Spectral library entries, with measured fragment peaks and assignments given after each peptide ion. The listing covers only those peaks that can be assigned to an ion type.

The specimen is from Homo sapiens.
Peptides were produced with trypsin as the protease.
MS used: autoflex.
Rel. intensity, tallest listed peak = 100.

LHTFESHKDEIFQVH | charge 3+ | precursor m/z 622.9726
1. 251.1466: I = 67 [b2+]
2. 352.1962: I = 24 [b3+]
3. 508.2610: I = 21 [y8++]
4. 530.2703: I = 19 [y4+]
5. 539.2600: I = 19 [b9-H2O++]
6. 576.7883: I = 20 [y9++]
7. 585.2772: I = 62 [y14+++]
8. 611.3035: I = 15 [y10-H2O++]
9. 616.9713: I = 70 [prec-H2O+++]
10. 643.3551: I = 10 [y5+]
11. 697.3271: I = 14 [b6-H2O+]
12. 715.3394: I = 19 [b6+]
13. 733.8547: I = 17 [b12-H2O++]
14. 758.3569: I = 10 [y12++]
15. 758.8653: I = 11 [y12++ iso1]
16. 759.3695: I = 13 [y12++ iso2]
17. 759.8667: I = 16 [y12++ iso3]
18. 772.3817: I = 19 [y6+]
19. 799.8859: I = 15 [y13-H2O++]
20. 800.3766: I = 37 [y13-NH3++]
21. 808.8844: I = 78 [y13++]
22. 809.3866: I = 100 [y13++ iso1]
23. 847.9070: I = 11 [b14-NH3++]
24. 856.4197: I = 15 [b14++]
25. 877.4228: I = 20 [y14++]
26. 887.4202: I = 57 [y7+]
27. 1015.5119: I = 16 [y8+]
Estimated probability: 0.99

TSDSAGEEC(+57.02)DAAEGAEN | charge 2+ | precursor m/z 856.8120
1. 244.0888: I = 74 [y2-H2O+]
2. 333.1425: I = 20 [y3+]
3. 347.0988: I = 23 [int(C(+57.02)DA)]
4. 373.1306: I = 23 [b4-H2O+]
5. 390.1687: I = 18 [y4+]
6. 501.1933: I = 44 [b6-H2O+]
7. 519.2049: I = 68 [b6+]
8. 590.2386: I = 60 [y6+]
9. 620.2529: I = 23 [a7+]
10. 630.2374: I = 18 [b7-H2O+]
11. 643.2631: I = 17 [y7-H2O+]
12. 644.2518: I = 18 [y7-NH3+]
13. 648.2377: I = 43 [b7+]
14. 661.2733: I = 18 [y7+]
15. 759.2697: I = 59 [b8-H2O+]
16. 777.2938: I = 100 [b8+]
17. 847.7968: I = 23 [prec-H2O++]
18. 936.3200: I = 43 [y9+]
19. 1048.3514: I = 20 [y10-NH3+]
20. 1052.3416: I = 22 [b10+]
21. 1065.3661: I = 27 [y10+]
22. 1123.3705: I = 32 [b11+]
23. 1176.4114: I = 65 [b12-H2O+]
24. 1194.4314: I = 21 [b12+]
25. 1323.4828: I = 22 [b13+]
26. 1362.4863: I = 33 [b14-H2O+]
Estimated probability: 0.99

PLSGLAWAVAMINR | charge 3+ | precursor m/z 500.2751
1. 272.1331: I = 21 [y2-NH3+]
2. 280.1641: I = 12 [b3-H2O+]
3. 298.1762: I = 6 [b3+]
4. 355.1951: I = 17 [b4+]
5. 402.2459: I = 6 [y3+]
6. 430.2088: I = 6 [int(AMIN)]
7. 440.2829: I = 20 [a5+]
8. 468.2794: I = 38 [b5+]
9. 511.3224: I = 23 [a6+]
10. 533.2814: I = 41 [y4+]
11. 539.3162: I = 38 [b6+]
12. 604.3209: I = 100 [y5+]
13. 697.3956: I = 10 [a7+]
14. 701.3822: I = 4 [y13++]
15. 703.3865: I = 45 [y6+]
16. 725.3923: I = 29 [b7+]
17. 757.4058: I = 5 [y7-NH3+]
18. 774.4238: I = 40 [y7+]
19. 796.4296: I = 18 [b8+]
Estimated probability: 0.99

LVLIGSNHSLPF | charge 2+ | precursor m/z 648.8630
1. 213.1583: I = 31 [b2+]
2. 263.1351: I = 26 [y2+]
3. 326.2421: I = 38 [b3+]
4. 339.1385: I = 8 [int(SNH)]
5. 396.1591: I = 9 [int(GSNH)]
6. 461.2536: I = 15 [b9++]
7. 592.3243: I = 10 [y11++]
8. 600.3133: I = 21 [y5+]
9. 801.3928: I = 8 [y7+]
10. 858.4058: I = 100 [y8+]
11. 921.5159: I = 58 [b9+]
12. 953.4773: I = 13 [y9-H2O+]
13. 971.4933: I = 88 [y9+]
14. 1006.6078: I = 8 [a10+]
15. 1016.5860: I = 46 [b10-H2O+]
16. 1017.5743: I = 8 [b10-NH3+]
17. 1034.5999: I = 96 [b10+]
18. 1084.5826: I = 52 [y10+]
Estimated probability: 0.99

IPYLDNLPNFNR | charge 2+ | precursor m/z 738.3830
1. 211.1455: I = 16 [b2+]
2. 602.3185: I = 9 [b5+]
3. 603.2787: I = 24 [int(PYLDN)]
4. 647.3246: I = 63 [y5+]
5. 681.8376: I = 100 [y11++]
6. 716.3594: I = 21 [b6+]
7. 743.3837: I = 15 [y6-NH3+]
8. 760.4064: I = 17 [y6+]
9. 829.4387: I = 22 [b7+]
10. 874.4476: I = 31 [y7+]
11. 989.4723: I = 53 [y8+]
12. 1102.5593: I = 17 [y9+]
13. 1265.6282: I = 10 [y10+]
Estimated probability: 0.99